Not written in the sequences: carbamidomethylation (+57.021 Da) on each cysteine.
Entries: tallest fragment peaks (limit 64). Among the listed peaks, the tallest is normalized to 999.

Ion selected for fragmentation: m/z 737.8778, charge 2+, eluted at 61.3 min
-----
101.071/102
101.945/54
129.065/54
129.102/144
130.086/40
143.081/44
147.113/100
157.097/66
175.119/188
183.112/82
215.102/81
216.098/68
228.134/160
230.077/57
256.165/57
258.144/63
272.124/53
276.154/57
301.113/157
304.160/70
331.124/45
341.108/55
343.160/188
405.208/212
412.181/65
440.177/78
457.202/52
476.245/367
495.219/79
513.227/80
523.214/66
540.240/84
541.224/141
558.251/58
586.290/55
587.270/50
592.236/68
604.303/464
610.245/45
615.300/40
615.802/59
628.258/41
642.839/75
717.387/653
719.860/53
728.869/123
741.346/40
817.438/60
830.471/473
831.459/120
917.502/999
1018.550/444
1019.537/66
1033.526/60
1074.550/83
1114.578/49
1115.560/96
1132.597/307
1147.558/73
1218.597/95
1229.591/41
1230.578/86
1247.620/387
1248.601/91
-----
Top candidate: AGVDNTSLLQATER
Confidence in the match: 0.99
Competing matches: none
PTMs: none | Share of listed intensity explained: 75% | Bonds covered: 12 of 13 | From protein: Clp R domain-containing protein (AXG93_2528s1600, A0A176WPN8) | Measured neutral mass: 1473.741 Da
Explained peaks: 917.502 y8, 717.387 y6, 830.471 y7, 604.303 y5, 1018.550 y9, 1247.620 y11, 476.245 y4, 1132.597 y10, 405.208 y3, 175.119 y1, 343.160 b4, 228.134 b3, 129.102 internal GV-CO, 541.224 b6-NH3, 728.869 p-H2O++, 101.071 a2, 1115.560 y10-NH3, 540.240 b6-H2O, 215.102 internal VD, 440.177 b5-NH3, 304.160 y2, 216.098 internal NT, 157.097 internal GV, 615.802 y11-NH3++, 558.251 b6, 230.077 internal DN, 586.290 y5-H2O, 129.065 b2, 272.124 internal GVD, 457.202 b5, 1114.578 y10-H2O, 331.124 internal DNT, 628.258 b7-NH3, 741.346 b8-NH3

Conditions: Sample from Marchantia polymorpha. Experimental condition: run type: fraction series; material: thallus with rhizoids; pooled conditions: Tak-1, Tak-2, Mpfer-1, Mpmri-1; extract: strong cation exchange fractionation; fraction: SCX fraction 5. Protease: trypsin. The measurements used Q Exactive Plus as the mass spectrometer and HCD for fragmentation.